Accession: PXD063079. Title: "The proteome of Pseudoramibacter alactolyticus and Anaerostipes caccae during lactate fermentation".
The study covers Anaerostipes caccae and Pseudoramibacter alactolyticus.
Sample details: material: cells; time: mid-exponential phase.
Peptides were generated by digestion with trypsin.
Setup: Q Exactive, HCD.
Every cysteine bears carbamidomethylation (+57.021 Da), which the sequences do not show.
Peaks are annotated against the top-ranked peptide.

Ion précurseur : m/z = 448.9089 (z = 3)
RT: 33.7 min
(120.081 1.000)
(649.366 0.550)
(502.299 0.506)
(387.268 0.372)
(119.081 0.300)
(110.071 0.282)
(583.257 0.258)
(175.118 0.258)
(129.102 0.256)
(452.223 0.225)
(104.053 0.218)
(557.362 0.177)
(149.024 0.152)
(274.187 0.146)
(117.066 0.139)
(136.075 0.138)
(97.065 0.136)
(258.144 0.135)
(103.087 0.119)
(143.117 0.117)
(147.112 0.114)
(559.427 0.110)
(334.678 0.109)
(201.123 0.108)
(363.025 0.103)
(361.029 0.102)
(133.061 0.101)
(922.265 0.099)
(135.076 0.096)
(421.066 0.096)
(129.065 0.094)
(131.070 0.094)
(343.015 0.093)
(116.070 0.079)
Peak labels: 175.12 = y1 +R, 274.19 = y2 +V, 387.27 = y3 +I, 502.30 = y4 +D, 649.37 = y5 +F, 452.22 = b4, 583.26 = b5 +M, 104.05 = immonium M, 110.07 = immonium H, 120.08 = immonium F
Leading candidate: KAHDMIFDIVR
Est. probability: 99%
Modified residues: none | Formula: C60H97N17O16S | Share of listed intensity explained: 55% | Order not fixed by the main ion series: K1-D4